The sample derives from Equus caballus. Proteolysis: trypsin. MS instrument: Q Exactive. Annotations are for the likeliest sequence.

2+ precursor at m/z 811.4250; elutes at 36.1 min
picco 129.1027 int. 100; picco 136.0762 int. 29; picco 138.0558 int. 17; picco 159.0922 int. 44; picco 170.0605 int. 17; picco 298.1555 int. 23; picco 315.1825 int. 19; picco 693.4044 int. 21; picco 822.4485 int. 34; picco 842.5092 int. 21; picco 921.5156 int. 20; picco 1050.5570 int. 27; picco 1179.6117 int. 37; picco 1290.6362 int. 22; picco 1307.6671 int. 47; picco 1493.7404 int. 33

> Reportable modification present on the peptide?
None to report.

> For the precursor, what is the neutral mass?
The calculation (m/z − 1.00728) × 2 returns 1620.835 Da.

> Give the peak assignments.
- y5, 693.4044
- y6 +E, 822.4485
- y7 +V, 921.5156
- y8 +E, 1050.5570
- y9 +E, 1179.6117
- y10 +Q, 1307.6671
- y11 +W, 1493.7404
- b2 +KW, 315.1825
- y1-18, 129.1027
- y10-17, 1290.6362
- b2-17, 298.1555
- imm. Y, 136.0762
- imm. W, 159.0922

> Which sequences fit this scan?
KWQEEVEVYRQK, 99%